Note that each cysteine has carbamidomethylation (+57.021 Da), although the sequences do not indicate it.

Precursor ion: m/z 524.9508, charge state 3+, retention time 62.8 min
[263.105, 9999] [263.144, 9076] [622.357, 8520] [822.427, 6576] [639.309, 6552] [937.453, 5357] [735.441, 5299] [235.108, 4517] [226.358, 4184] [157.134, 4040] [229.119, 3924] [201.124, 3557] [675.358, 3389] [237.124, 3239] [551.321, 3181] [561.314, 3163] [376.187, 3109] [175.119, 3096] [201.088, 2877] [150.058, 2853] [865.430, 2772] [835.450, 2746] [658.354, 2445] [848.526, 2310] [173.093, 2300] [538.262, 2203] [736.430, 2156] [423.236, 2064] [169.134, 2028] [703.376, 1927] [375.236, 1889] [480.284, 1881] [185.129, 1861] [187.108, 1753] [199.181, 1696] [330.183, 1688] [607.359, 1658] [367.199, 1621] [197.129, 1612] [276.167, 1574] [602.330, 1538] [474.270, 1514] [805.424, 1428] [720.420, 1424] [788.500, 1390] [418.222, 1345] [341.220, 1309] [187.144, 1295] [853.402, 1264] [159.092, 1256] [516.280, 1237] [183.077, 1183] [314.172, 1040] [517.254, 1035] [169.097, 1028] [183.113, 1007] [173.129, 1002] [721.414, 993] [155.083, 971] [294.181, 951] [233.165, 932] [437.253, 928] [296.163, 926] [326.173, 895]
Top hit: VSHLLGIN(+0.98)VTDFTR
Assignment confidence: 85%
Alternatives: something else, probability 15%
Chemical formula: C70H113N19O22 | Calculated monoisotopic mass: 1571.8308 Da | Matched intensity: 13% | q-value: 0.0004 | Taxon: Homo sapiens | Measured neutral mass: 1571.831 Da
Annotated peaks:
[263.105, 9999][?] [263.144, 9076][?] [622.357, 8520][?] [822.427, 6576][?] [639.309, 6552][y5] [937.453, 5357][?] [735.441, 5299][?] [235.108, 4517][?] [226.358, 4184][?] [157.134, 4040][?] [229.119, 3924][?] [201.124, 3557][?] [675.358, 3389][?] [237.124, 3239][?] [551.321, 3181][?] [561.314, 3163][?] [376.187, 3109][?] [175.119, 3096][y1] [201.088, 2877][?] [150.058, 2853][?] [865.430, 2772][?] [835.450, 2746][?] [658.354, 2445][?] [848.526, 2310][?] [173.093, 2300][?] [538.262, 2203][y4] [736.430, 2156][?] [423.236, 2064][y3] [169.134, 2028][?] [703.376, 1927][?] [375.236, 1889][?] [480.284, 1881][?] [185.129, 1861][?] [187.108, 1753][b2] [199.181, 1696][?] [330.183, 1688][?] [607.359, 1658][b6] [367.199, 1621][?] [197.129, 1612][?] [276.167, 1574][y2] [602.330, 1538][?] [474.270, 1514][?] [805.424, 1428][?] [720.420, 1424][?] [788.500, 1390][?] [418.222, 1345][?] [341.220, 1309][?] [187.144, 1295][?] [853.402, 1264][y7] [159.092, 1256][?] [516.280, 1237][?] [183.077, 1183][?] [314.172, 1040][?] [517.254, 1035][?] [169.097, 1028][b2-H2O] [183.113, 1007][?] [173.129, 1002][?] [721.414, 993][?] [155.083, 971][?] [294.181, 951][?] [233.165, 932][?] [437.253, 928][b4] [296.163, 926][?] [326.173, 895][?]

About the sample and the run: Species sampled: Homo sapiens. Conditions of this sample: strain: MCF7; material: cells; extract: pan-14-3-3 immunoprecipitation. Digestion protease: trypsin. Run on Orbitrap Exploris 480, fragmented with HCD.